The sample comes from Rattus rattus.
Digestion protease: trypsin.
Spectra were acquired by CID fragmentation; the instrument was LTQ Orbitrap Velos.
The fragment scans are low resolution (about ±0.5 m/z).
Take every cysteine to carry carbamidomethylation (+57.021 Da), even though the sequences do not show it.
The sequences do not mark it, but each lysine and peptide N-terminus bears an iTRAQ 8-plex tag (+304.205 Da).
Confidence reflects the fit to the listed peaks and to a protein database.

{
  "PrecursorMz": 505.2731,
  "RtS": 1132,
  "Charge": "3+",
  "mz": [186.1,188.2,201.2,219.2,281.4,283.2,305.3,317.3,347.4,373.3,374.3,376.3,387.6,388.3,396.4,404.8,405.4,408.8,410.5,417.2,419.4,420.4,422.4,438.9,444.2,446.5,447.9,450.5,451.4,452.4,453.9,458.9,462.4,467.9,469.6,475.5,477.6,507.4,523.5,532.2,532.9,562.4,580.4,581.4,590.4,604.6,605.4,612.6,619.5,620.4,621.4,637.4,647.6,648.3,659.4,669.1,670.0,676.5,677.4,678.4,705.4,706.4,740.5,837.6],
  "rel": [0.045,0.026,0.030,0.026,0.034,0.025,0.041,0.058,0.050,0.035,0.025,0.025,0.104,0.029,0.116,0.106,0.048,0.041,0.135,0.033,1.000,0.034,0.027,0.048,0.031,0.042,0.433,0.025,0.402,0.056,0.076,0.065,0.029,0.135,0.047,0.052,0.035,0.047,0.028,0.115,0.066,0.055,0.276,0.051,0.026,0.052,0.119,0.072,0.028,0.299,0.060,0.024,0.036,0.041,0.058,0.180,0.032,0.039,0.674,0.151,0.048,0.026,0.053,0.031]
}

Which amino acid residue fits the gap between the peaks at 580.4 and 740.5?
The interval measures 160.1 and matches cysteine (C) with carbamidomethylation, residue mass 160.0.

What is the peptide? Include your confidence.
SDLGPCEK (prob. 99%)

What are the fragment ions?
b5++ 387.6
y4-H2O++ 410.5
y4++ 419.4
y5++ 447.9
y1 451.4
y1 isotope 452.4
b6++ 467.9
b2 507.4
b7++ 532.2
y2 580.4
y2 isotope 581.4
b3 620.4
b3 isotope 621.4
b4-H2O 659.4
b4 677.4
b4 isotope 678.4
y3 740.5